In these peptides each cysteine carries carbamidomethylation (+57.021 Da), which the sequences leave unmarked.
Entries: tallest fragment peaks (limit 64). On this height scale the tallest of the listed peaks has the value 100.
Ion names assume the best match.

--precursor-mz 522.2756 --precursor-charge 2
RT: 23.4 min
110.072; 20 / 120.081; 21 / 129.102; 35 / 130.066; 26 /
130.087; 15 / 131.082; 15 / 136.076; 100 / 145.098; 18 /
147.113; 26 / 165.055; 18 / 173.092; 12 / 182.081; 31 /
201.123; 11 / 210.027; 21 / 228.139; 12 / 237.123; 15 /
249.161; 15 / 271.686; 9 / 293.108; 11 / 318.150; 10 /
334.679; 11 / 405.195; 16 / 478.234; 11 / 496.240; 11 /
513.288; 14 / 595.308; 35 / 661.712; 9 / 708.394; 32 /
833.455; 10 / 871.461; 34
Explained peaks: {"147.11": "y1", "496.24": "y4", "595.31": "y5", "708.39": "y6", "871.46": "y7", "173.09": "b2", "129.10": "y1-H2O", "130.09": "y1-NH3", "478.23": "y4-H2O", "145.10": "a2", "136.08": "imm Y"}
Candidate peptides:
1. ATYLVEGYK: 0.99
Modified residues: none
Monoisotopic mass: 1042.5335 Da
Precursor mass error: +3.0 ppm
Explained intensity: 53%
Backbone bonds with an ion: 5 of 8
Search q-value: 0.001
Precursor neutral mass: 1042.537 Da
Order not fixed by the main ion series: A1-T2, E6-Y8

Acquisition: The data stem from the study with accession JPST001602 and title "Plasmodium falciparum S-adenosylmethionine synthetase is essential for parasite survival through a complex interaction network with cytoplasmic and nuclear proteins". Conditions of this sample: organism: Plasmodium falciparum; strain: NF54; extract: streptavidin pull-down of biotinylated proteins; method: nanoLC-MS/MS Orbitrap Exploris 480 DDA positive mode. Digestion enzyme: trypsin. Fragment ions were generated by HCD.